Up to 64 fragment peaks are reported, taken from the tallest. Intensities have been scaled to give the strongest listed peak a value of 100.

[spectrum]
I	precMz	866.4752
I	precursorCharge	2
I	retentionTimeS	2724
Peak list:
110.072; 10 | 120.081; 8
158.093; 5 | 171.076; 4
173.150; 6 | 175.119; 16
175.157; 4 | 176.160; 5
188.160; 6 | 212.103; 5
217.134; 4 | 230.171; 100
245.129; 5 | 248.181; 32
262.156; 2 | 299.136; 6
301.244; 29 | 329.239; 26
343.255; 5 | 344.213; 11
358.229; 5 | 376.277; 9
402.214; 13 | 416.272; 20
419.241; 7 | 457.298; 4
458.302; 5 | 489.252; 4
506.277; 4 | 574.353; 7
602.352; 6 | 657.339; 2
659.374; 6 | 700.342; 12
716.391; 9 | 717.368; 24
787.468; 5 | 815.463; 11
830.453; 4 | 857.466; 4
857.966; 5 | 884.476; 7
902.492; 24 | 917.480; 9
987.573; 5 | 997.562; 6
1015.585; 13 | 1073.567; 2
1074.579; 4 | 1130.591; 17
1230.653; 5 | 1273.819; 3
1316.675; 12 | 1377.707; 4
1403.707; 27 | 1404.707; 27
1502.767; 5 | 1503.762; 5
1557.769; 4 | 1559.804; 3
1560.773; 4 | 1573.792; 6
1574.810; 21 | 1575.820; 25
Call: [+229.1629]-VSWGGVSIPNSPFR
Estimated confidence: 99%
Formula: C77[13C]4H123N20[15N]O21
Monoisotopic mass: 1730.9307 Da
Share of listed intensity explained: 71%
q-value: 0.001
Protein's organism: Homo sapiens
Termini: one end was not made by the enzyme
Assigned peaks:
immonium F: 120.081
y1-NH3: 158.093
y1: 175.119
int. PN: 212.103
int. PF-CO: 217.134
whole tag: 230.171
int. PF: 245.129
int. PNS: 299.136
a1: 301.244
b1: 329.239
y3-NH3: 402.214
b2: 416.272
y3: 419.241
y4-NH3: 489.252
y4: 506.277
a3: 574.353
b3: 602.352
b4: 659.374
y6-NH3: 700.342
b5: 716.391
y6: 717.368
a6: 787.468
b6: 815.463
y7: 830.453
prec-H2O^2: 857.466
prec-NH3^2: 857.966
b7-H2O: 884.476
b7: 902.492
y8: 917.480
b8-H2O: 997.562
b8: 1015.585
y10: 1073.567
y11: 1130.591
y12: 1316.675
y13: 1403.707
y13 iso1: 1404.707

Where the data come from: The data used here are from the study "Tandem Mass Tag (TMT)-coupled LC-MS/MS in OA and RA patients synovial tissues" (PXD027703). Species sampled: Homo sapiens. Proteins were digested with trypsin. MS instrument: Q Exactive | fragmentation: HCD.